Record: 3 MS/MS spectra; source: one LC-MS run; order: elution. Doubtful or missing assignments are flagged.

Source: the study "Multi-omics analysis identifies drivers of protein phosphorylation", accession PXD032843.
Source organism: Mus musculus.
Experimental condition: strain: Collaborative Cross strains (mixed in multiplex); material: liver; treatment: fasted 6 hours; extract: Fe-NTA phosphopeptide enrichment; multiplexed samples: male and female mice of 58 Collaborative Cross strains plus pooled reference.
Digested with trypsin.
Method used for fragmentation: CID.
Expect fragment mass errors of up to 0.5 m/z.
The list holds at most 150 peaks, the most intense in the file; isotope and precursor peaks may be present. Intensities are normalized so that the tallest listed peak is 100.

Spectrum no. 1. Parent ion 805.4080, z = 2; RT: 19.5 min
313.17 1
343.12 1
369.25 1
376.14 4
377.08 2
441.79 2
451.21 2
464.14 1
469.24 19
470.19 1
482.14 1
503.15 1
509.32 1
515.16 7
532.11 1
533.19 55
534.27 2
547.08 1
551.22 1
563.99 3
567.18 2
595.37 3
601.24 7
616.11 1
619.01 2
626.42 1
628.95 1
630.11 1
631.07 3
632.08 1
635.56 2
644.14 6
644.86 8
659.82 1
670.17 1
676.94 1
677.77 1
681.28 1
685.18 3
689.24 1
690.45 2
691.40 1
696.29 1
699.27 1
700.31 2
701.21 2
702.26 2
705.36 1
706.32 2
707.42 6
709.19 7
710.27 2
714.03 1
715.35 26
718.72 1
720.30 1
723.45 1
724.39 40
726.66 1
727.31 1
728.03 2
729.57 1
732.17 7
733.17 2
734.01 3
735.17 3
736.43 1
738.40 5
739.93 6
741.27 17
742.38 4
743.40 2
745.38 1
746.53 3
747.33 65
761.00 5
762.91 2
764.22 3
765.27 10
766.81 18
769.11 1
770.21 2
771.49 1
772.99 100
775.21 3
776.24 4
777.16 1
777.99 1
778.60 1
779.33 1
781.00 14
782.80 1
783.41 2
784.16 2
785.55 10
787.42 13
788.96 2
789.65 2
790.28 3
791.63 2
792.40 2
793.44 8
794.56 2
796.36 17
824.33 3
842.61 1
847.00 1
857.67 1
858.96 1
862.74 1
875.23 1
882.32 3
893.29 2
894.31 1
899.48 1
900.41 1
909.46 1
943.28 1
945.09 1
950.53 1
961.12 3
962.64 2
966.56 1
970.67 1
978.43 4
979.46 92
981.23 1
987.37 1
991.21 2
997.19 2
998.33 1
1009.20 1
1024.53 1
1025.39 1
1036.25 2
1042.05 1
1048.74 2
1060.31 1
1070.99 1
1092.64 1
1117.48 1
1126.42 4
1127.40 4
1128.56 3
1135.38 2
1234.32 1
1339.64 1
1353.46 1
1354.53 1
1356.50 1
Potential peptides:
1. [+229.1629]-M[+15.9949]SS[+79.9663]PPPSPQK[+229.1629], 0.95
2. [+229.1629]-M[+15.9949]S[+79.9663]SPPPSPQK[+229.1629], 0.05
Interpreted peaks for the first candidate: 979.46 [y7], 533.19 [b3-H3PO4], 796.36 [p-H2O²⁺], 785.55 [y5], 601.24 [y3], 376.14 [y1], 882.32 [y6], 631.07 [b3], 824.33 [b6-H3PO4], 534.27 [b3-H3PO4+i], 728.03 [b4], 632.08 [b3+i]

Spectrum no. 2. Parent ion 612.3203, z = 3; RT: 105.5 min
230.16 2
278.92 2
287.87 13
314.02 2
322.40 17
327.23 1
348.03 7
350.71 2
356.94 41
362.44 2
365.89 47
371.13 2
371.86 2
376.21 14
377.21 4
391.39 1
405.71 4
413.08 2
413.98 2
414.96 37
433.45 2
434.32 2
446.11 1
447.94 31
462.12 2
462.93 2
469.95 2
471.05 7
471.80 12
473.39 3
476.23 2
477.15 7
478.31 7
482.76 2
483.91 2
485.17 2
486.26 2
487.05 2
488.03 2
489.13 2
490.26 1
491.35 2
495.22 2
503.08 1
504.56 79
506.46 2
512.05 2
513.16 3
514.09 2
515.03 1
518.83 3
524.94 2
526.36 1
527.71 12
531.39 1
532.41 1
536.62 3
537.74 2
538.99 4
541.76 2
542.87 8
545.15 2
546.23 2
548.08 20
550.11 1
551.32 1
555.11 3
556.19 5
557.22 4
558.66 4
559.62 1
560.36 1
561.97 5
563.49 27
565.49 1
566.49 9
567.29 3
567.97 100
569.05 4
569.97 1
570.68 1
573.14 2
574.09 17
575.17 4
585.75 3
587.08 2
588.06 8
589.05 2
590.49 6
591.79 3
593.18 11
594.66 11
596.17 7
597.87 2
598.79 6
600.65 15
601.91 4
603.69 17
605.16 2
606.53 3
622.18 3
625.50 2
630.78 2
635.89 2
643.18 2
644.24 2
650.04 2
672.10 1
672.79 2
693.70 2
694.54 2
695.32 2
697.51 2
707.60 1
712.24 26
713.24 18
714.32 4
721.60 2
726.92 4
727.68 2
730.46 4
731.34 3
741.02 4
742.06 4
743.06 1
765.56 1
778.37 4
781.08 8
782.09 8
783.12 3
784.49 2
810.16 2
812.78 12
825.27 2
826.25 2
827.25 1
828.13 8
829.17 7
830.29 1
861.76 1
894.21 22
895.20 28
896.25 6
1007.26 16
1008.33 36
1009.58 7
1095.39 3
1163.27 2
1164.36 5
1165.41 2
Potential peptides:
1. [+229.1629]-AAMYDIISS[+79.9663]PTK[+229.1629], 0.95
Interpreted peaks: 504.56 [b7²⁺], 365.89 [y5-H3PO4²⁺], 414.96 [y5²⁺], 447.94 [b6²⁺], 894.21 [b6], 548.08 [b8²⁺], 574.09 [y3], 1007.26 [b7], 376.21 [y1], 287.87 [y3²⁺], 527.71 [y7²⁺], 828.13 [y5], 781.08 [b5], 477.15 [y2], 471.05 [y6²⁺], 556.19 [y3-H2O], 377.21 [y1+i], 575.17 [y3+i], 741.02 [y4], 810.16 [y5-H2O]

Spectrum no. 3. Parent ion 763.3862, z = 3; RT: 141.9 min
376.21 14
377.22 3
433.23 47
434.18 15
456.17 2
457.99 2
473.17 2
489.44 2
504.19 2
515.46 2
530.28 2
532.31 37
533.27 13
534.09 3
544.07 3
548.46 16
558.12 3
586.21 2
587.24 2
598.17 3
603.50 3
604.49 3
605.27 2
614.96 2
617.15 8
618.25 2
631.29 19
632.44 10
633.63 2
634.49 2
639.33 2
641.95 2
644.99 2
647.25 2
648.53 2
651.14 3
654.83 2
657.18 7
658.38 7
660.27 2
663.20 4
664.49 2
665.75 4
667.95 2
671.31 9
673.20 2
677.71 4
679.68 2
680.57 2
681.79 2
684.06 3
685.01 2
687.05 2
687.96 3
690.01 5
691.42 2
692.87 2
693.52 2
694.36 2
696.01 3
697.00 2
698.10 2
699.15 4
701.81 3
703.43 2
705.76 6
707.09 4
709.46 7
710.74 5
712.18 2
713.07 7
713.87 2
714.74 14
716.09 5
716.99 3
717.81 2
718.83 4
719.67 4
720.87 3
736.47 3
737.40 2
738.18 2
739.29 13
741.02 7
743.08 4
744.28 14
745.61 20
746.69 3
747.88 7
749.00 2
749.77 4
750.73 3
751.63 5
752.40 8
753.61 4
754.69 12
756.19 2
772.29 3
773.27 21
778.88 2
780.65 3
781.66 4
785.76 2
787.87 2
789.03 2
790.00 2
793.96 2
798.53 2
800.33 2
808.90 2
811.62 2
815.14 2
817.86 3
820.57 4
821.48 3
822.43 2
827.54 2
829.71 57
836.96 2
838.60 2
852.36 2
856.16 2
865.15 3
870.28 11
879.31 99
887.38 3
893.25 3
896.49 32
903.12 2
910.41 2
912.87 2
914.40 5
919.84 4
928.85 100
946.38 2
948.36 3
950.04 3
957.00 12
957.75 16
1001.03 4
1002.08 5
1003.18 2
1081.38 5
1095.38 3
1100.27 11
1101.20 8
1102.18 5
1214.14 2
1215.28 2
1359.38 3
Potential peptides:
1. [+229.1629]-SAT[+79.9663]DADMVNSGWLVVGK[+229.1629], 0.65
2. [+229.1629]-S[+79.9663]ATDADMVNSGWLVVGK[+229.1629], 0.30
Interpreted peaks for the first candidate: 928.85 [b15²⁺], 879.31 [b14²⁺ or b15-H3PO4²⁺], 829.71 [b13²⁺ or b14-H3PO4²⁺], 433.23 [y2], 532.31 [y3], 773.27 [b12²⁺], 631.29 [y4], 434.18 [y2+i], 376.21 [y1], 744.28 [y5], 533.27 [y3+i], 957.00 [b16²⁺], 870.28 [b6], 1100.27 [b8], 1101.20 [b8+i], 772.29 [b6-H3PO4], 377.22 [y1+i], 586.21 [b4-H3PO4]